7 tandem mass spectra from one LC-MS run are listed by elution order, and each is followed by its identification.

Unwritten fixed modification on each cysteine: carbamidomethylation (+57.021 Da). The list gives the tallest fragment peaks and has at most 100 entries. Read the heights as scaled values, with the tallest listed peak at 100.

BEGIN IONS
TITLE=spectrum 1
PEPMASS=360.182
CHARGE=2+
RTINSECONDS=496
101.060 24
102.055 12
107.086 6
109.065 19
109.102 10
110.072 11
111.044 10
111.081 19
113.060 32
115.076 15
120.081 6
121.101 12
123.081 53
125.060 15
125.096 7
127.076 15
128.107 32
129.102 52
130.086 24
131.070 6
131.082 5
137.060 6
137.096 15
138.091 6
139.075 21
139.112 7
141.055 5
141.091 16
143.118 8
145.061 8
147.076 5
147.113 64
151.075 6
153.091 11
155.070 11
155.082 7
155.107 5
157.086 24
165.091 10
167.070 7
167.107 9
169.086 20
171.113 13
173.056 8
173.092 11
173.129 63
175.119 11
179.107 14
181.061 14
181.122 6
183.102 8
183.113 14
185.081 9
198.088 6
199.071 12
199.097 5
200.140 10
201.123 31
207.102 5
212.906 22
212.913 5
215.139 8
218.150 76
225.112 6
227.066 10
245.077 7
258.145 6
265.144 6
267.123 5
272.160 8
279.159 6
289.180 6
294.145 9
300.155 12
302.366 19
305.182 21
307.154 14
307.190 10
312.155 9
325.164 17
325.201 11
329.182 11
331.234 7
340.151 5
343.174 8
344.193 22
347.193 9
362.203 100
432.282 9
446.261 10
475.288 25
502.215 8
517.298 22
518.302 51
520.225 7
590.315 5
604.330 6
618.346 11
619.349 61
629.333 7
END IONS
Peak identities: y1 +K (147.113); y2 +A (218.150); y3 +I (331.234); y4 +T (432.282); y6 +GD (604.330); b2 +DG (173.056); b5 +DTI (502.215); y1-H2O (129.102); y1-NH3 (130.086); y2-H2O (200.140); y2-NH3 (201.123); a2 (145.061)
Assignment: DGDTIAK
ID confidence: confident, 99%
Could also be: none close
Bond coverage: 6 of 6

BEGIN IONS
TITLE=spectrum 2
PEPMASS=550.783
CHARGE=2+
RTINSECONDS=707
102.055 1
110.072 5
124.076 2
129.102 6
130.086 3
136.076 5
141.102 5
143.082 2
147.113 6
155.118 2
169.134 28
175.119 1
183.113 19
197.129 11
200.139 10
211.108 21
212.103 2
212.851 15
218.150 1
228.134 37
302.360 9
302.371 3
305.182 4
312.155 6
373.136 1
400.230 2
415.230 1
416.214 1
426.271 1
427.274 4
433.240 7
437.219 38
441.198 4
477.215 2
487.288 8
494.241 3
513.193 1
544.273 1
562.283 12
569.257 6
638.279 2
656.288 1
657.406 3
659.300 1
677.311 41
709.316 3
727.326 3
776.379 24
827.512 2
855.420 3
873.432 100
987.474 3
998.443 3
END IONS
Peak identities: y1 +K (147.113); y2 +A (218.150); y3 +S (305.182); y4 +Q (433.240); y5 +E (562.283); y6 +D (677.311); y7 +V (776.379); y8 +P (873.432); y8(2+) (437.219); y9 +N (987.474); y9(2+) (494.241); b2 +IN (228.134); y1-H2O (129.102); y1-NH3 (130.086); y4-H2O (415.230); y4-NH3 (416.214); y5-H2O (544.273); y6-H2O (659.300); y8-H2O (855.420); b2-NH3 (211.108); a2 (200.139); internal-PV-CO (169.134); internal-PV (197.129); internal-NP (212.103); internal-PVD (312.155); internal-DEQ (373.136); internal-PVDE (441.198); internal-PVDEQ (569.257); internal-PVDEQS (656.288); imm. E (102.055)
Assignment: INPVDEQSAK
ID confidence: confident, 99%
Could also be: none close
Bond coverage: 9 of 9

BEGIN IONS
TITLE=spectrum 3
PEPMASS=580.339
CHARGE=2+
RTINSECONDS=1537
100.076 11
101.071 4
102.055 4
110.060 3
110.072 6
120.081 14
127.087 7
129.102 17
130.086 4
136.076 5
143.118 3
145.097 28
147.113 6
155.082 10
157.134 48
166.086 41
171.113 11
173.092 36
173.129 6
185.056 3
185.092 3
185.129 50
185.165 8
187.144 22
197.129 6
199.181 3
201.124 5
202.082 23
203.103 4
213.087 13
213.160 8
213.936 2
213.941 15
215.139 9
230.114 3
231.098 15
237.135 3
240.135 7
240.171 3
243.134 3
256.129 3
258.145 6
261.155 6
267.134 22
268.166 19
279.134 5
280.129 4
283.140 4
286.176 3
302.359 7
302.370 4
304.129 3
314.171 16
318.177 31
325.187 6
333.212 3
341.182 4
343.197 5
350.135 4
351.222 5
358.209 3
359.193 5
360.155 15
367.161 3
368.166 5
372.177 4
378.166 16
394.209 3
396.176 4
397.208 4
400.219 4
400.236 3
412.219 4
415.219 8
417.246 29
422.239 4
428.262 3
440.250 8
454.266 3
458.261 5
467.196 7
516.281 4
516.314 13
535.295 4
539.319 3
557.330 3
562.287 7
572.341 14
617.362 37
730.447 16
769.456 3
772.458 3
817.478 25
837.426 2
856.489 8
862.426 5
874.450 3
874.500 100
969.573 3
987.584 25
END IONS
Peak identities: y1 +K (147.113); y2 +N (261.155); y3 +G (318.177); y4 +V (417.246); y5 +V (516.314); y6 +T (617.362); y7 +I (730.447); y8 +S (817.478); y9 +G (874.500); y10 +I (987.584); b2 +AT (173.092); b3 +I (286.176); b4 +G (343.197); y1-H2O (129.102); y1-NH3 (130.086); y4-NH3 (400.219); y8-H2O(2+) (400.236); y9-H2O (856.489); y10-H2O (969.573); b2-H2O (155.082); b3-H2O (268.166); b4-H2O (325.187); b5-H2O (412.219); a2 (145.097); internal-IG-CO (143.118); internal-IG (171.113); internal-SI-CO (173.129); internal-TI-CO (187.144); internal-TI-H2O (197.129); internal-SI (201.124); internal-TI (215.139); internal-IGS-H2O (240.135); internal-IGS (258.145); internal-TIGS (359.193)
Assignment: ATIGSITVVGNK
ID confidence: confident, 99%
Could also be: none close
Bond coverage: 10 of 11

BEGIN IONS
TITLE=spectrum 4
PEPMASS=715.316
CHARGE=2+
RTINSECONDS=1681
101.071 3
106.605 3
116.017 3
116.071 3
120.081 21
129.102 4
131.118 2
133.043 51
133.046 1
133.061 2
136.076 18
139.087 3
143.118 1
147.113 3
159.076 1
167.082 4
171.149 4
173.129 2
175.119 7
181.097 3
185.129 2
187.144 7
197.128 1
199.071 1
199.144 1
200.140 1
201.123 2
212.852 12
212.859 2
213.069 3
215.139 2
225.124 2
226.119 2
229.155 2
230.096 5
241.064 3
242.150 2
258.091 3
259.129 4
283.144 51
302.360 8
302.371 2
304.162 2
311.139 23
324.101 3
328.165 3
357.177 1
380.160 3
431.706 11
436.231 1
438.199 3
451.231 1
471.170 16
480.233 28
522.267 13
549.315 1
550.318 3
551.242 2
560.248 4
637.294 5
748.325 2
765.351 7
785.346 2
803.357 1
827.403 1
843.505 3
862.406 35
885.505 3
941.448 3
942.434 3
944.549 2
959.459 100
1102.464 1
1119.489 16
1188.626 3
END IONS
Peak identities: y1 +R (175.119); y2 +E (304.162); y3 +F (451.231); y4 +A (522.267); y5 +D (637.294); y6 +Q (765.351); y7 +P (862.406); y7(2+) (431.706); y8 +P (959.459); y8(2+) (480.233); y9 +C (1119.489); y9(2+) (560.248); b2 +FY (311.139); b3 +C (471.170); y6-NH3 (748.325); y8-H2O (941.448); y8-NH3 (942.434); y9-NH3 (1102.464); y9-H2O(2+) (551.242); a2 (283.144); internal-PQ (226.119); internal-CP-CO (230.096); internal-CP (258.091); internal-YC (324.101); internal-PPQD (438.199); imm. Q (101.071); imm. F (120.081); imm. C(cam) (133.043); imm. Y (136.076)
Assignment: FYCPPQDAFER
ID confidence: confident, 99%
Could also be: none close
Bond coverage: 9 of 10

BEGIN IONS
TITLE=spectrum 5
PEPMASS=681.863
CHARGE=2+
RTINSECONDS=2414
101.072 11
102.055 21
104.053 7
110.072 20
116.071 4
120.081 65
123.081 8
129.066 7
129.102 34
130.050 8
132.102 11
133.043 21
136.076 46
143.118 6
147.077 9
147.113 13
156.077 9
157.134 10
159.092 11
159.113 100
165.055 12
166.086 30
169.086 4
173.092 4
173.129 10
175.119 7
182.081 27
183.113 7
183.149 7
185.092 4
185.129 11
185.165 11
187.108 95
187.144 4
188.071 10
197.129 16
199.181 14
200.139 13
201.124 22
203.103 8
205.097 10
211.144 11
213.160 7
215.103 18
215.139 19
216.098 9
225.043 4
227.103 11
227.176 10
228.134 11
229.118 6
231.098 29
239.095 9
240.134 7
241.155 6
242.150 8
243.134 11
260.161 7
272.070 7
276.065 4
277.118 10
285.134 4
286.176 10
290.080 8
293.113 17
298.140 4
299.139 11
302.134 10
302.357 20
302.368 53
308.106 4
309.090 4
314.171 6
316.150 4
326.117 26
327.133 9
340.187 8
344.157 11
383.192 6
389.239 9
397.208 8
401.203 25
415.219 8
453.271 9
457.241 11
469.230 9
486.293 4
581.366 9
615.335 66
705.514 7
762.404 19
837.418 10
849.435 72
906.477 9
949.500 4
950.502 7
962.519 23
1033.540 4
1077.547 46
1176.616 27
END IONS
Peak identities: y1 +K (147.113); y3 +IE (389.239); y5 +PE (615.335); y6 +F (762.404); y7 +S (849.435); y8 +I (962.519); y9 +D (1077.547); y10 +V (1176.616); b2 +SV (187.108); b3 +V (286.176); b4 +D (401.203); y1-H2O (129.102); b4-H2O (383.192); a2 (159.113); internal-DIS-H2O (298.140); internal-VVD (314.171); internal-DIS (316.150); internal-PEI (340.187); internal-VDIS (415.219); internal-PEIE (469.230); imm. E (102.055); imm. F (120.081)
Assignment: SVVDISFPEIEK
ID confidence: confident, 99%
Could also be: none close
Bond coverage: 8 of 11

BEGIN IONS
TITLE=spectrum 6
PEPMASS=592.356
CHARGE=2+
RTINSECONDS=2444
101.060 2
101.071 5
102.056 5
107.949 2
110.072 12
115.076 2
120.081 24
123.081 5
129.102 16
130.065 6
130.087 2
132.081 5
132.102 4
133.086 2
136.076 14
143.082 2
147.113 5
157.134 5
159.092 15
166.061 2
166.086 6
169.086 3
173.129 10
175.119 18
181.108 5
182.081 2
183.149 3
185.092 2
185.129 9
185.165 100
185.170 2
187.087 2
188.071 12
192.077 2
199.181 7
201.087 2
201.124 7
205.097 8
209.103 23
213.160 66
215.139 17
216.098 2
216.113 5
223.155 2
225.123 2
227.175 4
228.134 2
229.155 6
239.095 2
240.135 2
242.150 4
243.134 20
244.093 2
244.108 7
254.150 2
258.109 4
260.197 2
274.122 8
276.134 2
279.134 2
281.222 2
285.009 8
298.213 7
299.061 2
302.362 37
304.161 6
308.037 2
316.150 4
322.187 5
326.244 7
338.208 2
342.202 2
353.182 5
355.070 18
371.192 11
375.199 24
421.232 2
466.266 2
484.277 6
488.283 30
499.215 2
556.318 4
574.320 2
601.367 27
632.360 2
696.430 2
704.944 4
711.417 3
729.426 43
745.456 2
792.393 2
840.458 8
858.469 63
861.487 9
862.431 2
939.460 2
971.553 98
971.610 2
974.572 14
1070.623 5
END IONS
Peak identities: y1 +R (175.119); y2 +E (304.161); y3 +A (375.199); y4 +I (488.283); y5 +L (601.367); y6 +Q (729.426); y7 +E (858.469); y8 +I (971.553); y9 +V (1070.623); b2 +LV (213.160); b3 +I (326.244); b6 +EQL (696.430); y6-H2O (711.417); y7-H2O (840.458); a2 (185.165); internal-IA-CO (157.134); internal-IA (185.129); internal-LI-CO (199.181); internal-AE (201.087); internal-IE-CO (215.139); internal-IE-H2O (225.123); internal-LI (227.175); internal-QL (242.150); internal-IE (243.134); internal-EQ (258.109); internal-LIA (298.213); internal-VIE (342.202); internal-IEQ-H2O (353.182); internal-IEQ (371.192); internal-IEQL (484.277); imm. Q (101.071); imm. E (102.056)
Assignment: LVIEQLIAER
ID confidence: confident, 99%
Could also be: none close
Bond coverage: 9 of 9

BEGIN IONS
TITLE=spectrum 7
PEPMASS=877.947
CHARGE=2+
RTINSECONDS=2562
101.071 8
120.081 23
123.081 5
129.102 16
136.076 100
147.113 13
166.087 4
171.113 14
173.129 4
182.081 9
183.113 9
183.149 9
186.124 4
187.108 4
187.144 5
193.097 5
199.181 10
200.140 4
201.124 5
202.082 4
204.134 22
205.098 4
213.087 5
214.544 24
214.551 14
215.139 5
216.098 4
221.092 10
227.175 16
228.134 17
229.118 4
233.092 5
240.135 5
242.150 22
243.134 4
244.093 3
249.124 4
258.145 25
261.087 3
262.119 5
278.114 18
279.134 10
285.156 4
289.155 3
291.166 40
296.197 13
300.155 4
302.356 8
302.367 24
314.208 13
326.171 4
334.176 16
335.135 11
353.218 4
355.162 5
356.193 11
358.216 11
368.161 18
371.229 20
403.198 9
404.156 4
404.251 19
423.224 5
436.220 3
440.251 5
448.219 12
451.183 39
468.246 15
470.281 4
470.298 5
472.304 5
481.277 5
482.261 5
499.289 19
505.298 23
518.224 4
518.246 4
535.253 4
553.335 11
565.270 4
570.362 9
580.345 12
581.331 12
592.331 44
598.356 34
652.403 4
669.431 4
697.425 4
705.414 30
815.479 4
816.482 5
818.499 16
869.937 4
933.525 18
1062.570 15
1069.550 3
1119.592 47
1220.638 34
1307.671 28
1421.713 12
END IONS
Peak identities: y1 +K (147.113); y2 +G (204.134); y3 +S (291.166); y4 +L (404.251); y5 +T (505.298); y6 +S (592.331); y7 +L (705.414); y8 +I (818.499); y9 +D (933.525); y10 +E (1062.570); y11 +G (1119.592); y12 +T (1220.638); y13 +S (1307.671); y14 +N (1421.713); b2 +IG (171.113); b3 +Y (334.176); b4 +N (448.219); b5 +S (535.253); y1-H2O (129.102); y2-H2O (186.124); y2-NH3 (187.108); b5-NH3 (518.224); internal-LS-CO (173.129); internal-LS-H2O (183.113); internal-TL-CO (187.144); internal-GY-CO (193.097); internal-IL-CO (199.181); internal-LS (201.124); internal-NS (202.082); internal-TL (215.139); internal-GY (221.092); internal-IL (227.175); internal-DI (229.118); internal-LSG-H2O (240.135); internal-LSG (258.145); internal-YN (278.114); internal-ILS-H2O (296.197); internal-ILS (314.208); internal-GYN (335.135); imm. Y (136.076)
Assignment: IGYNSTGEDILSTLSGK
ID confidence: confident, 99%
Could also be: none close
Bond coverage: 15 of 16

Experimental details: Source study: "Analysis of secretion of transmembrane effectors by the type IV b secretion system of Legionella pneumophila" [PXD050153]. Organism of origin: Legionella pneumophila. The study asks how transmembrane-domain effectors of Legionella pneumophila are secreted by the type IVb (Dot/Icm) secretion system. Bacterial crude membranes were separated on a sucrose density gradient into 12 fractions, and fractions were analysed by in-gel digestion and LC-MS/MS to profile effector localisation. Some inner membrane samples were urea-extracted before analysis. Digestion was done with trypsin. Instrument: Q Exactive; fragmentation: HCD.